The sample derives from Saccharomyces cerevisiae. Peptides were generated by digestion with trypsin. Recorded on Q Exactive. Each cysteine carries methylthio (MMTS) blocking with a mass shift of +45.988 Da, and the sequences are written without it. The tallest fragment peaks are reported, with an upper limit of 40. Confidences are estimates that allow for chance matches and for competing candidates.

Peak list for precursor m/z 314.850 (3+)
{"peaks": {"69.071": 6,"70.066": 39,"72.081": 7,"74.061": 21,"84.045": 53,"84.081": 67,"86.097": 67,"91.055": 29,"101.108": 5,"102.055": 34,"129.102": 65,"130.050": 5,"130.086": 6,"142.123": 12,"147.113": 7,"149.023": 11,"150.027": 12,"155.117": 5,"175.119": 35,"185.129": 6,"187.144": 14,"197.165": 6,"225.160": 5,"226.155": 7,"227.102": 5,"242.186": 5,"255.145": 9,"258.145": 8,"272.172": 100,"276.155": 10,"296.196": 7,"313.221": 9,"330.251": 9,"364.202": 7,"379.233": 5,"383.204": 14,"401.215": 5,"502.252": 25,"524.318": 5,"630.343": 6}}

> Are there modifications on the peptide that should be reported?
No, nothing to report.

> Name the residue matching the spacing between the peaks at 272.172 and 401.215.
The residue matching the gap of 129.043 is glutamate (E), residue mass 129.043.

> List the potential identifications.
{"KLAQTEPR": "99%"}

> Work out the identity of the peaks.
70.066 is immonium P, 74.061 is immonium T, 84.045 is immonium E-H2O, 84.081 is immonium K-NH3, 86.097 is immonium L/I, 101.108 is a1, 102.055 is immonium E, 175.119 is y1, 185.129 is int(LA), 225.160 is b2-NH3, 227.102 is int(EP), 242.186 is b2, 255.145 is y2-NH3, 272.172 is y2, 296.196 is b3-NH3, 313.221 is b3, 383.204 is y3-H2O, 401.215 is y3, 524.318 is b5-H2O